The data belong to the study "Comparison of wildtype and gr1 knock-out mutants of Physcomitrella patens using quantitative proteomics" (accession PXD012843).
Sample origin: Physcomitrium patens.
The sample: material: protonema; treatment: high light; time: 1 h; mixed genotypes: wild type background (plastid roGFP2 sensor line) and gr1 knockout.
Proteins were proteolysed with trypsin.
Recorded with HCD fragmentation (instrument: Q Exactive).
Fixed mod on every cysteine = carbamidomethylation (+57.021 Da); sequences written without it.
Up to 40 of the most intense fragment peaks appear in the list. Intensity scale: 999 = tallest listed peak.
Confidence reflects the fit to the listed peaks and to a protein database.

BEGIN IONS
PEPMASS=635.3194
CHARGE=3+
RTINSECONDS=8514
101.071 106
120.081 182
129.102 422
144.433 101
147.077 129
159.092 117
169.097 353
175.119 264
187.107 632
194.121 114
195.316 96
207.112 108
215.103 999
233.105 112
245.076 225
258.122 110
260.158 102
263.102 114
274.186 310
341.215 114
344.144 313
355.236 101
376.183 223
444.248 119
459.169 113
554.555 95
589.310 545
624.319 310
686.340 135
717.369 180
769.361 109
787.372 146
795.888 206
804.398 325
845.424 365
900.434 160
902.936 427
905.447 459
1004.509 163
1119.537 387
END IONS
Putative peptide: VDVDEVKDVTSQWEVR (almost certain)
Elemental formula: C82H130N22O30 | Calculated mass: 1902.9323 Da | Mass error: +2.1 ppm | Bonds covered: 12 of 15 | Protein: Thioredoxin domain-containing protein (LOC112292720, A0A7I4D2L6) | Species: Physcomitrium patens
Peak annotations: 215.103 = b(2); 187.107 = a(2); 589.310 = y(4); 905.447 = y(7); 902.936 = y(15)²⁺; 1119.537 = y(9); 845.424 = y(14)²⁺; 804.398 = y(6); 344.144 = int(VDE); 624.319 = y(10)²⁺; 274.186 = y(2); 175.119 = y(1); 245.076 = int(DE); 795.888 = y(13)²⁺; 717.369 = y(5); 1004.509 = y(8); 900.434 = b(8); 787.372 = y(6)-NH3; 444.248 = int(KDVT); 159.092 = imm(W); 459.169 = int(DVDE); 101.071 = imm(Q)